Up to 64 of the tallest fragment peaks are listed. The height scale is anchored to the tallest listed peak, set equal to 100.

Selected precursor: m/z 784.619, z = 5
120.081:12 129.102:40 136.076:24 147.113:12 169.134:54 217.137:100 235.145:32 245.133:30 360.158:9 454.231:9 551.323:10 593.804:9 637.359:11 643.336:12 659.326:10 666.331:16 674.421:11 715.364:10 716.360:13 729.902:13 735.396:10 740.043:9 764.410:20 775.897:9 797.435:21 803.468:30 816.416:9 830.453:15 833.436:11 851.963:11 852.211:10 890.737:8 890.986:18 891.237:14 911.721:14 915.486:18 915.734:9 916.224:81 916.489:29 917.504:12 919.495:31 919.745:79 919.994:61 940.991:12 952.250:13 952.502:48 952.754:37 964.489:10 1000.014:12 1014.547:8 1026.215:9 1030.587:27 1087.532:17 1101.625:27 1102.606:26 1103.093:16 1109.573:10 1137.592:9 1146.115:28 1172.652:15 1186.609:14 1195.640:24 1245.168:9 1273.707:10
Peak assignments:
y1+ +K: 147.113
y6+: 674.421
y7+ +E: 803.468
y9+ +NI: 1030.587
y10+ +A: 1101.625
y10++: 551.323
y11+ +A: 1172.652
y12+ +T: 1273.707
y12++: 637.359
y14++ +GQ: 729.902
y17++ +EFV: 917.504
y21++: 1102.606
y21+++: 735.396
y22++ +S: 1146.115
y22+++: 764.410
y23++ +V: 1195.640
y23+++: 797.435
y24++ +V: 1245.168
y24+++: 830.453
b2+ +IM: 245.133
b3+ +D: 360.158
b7+: 716.360
b13++: 666.331
y1-H2O+: 129.102
y22-NH3++: 1137.592
y23-H2O++: 1186.609
a2+: 217.137
Imm-F: 120.081
Putative IDs:
1. IMDGVTVKVSGEDVVVSGANKEFVGQTAANIEQATKVK (confidence 90%)
Chemical formula: C169H284N46O58S
Theoretical neutral mass: 3918.0408 Da
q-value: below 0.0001
Organism: Methanococcus maripaludis
Precursor neutral mass: 3918.059 Da
Residues the ladder does not order: I1-M2, G4-V7, K8-D13, G18-K21, E22-V24, G25-Q26, N30-I31, Q33-V37

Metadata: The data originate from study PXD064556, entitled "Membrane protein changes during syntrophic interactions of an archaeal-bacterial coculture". Species in the dataset: Nitratidesulfovibrio vulgaris str. Hildenborough and Methanococcus maripaludis S2. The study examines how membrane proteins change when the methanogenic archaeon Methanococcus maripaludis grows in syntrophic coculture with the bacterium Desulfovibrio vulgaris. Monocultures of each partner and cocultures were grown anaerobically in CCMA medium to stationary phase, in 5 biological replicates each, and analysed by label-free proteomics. Cleavage enzyme: trypsin. The mass spectrometer used was Orbitrap Exploris 480, with HCD as the fragmentation method.